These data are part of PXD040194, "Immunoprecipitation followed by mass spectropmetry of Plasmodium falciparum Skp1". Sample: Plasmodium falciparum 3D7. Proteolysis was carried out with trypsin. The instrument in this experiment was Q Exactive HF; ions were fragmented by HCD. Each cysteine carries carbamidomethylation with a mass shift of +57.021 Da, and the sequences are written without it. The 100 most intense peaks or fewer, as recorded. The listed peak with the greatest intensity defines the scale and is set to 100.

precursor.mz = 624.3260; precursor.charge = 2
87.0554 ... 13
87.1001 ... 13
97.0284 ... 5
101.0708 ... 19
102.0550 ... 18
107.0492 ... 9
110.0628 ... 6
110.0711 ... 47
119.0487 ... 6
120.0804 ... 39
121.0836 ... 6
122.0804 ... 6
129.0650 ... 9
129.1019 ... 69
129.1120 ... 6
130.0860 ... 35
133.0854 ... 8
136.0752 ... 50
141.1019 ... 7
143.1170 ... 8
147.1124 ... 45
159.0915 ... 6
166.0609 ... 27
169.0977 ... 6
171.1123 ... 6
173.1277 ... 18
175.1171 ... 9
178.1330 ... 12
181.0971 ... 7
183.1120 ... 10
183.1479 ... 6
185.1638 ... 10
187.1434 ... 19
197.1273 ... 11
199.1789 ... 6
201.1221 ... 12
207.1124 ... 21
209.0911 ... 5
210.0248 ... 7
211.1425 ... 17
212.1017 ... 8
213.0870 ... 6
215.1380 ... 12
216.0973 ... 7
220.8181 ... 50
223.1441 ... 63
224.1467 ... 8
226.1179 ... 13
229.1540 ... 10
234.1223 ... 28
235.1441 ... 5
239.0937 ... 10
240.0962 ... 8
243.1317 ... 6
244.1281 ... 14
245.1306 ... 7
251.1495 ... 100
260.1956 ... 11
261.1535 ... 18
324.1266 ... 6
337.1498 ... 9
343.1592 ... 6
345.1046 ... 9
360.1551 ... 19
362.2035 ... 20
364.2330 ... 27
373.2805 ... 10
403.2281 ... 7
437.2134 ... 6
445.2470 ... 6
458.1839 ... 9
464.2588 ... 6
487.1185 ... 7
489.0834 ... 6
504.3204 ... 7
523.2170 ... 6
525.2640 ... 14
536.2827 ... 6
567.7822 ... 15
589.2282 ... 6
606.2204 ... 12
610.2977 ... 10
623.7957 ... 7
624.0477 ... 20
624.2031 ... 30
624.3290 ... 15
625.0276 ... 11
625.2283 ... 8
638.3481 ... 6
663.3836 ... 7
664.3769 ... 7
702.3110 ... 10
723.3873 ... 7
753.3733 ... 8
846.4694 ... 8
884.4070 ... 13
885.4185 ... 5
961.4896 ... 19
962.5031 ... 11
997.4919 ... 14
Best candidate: LHLMDIYTNK
Confidence: 99%
Modified residues: none | Error: -0.4 ppm | Matched intensity: 38% | Cleavages seen: 9 of 9 | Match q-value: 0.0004 | Species: Plasmodium falciparum | Precursor neutral mass: 1246.637 Da
Peak identities:
87.06  N immonium
110.07  H immonium
129.10  y(1)-H2O
130.09  y(1)-NH3
136.08  Y immonium
147.11  y(1)
244.13  y(2)-NH3
251.15  b(2)
261.15  y(2)
360.16  internal LMD
362.20  y(3)
364.23  b(3)
523.22  internal MDIY
525.26  y(4)
567.78  y(9)++
610.30  b(5)
638.35  y(5)
723.39  b(6)
753.37  y(6)
884.41  y(7)
997.49  y(8)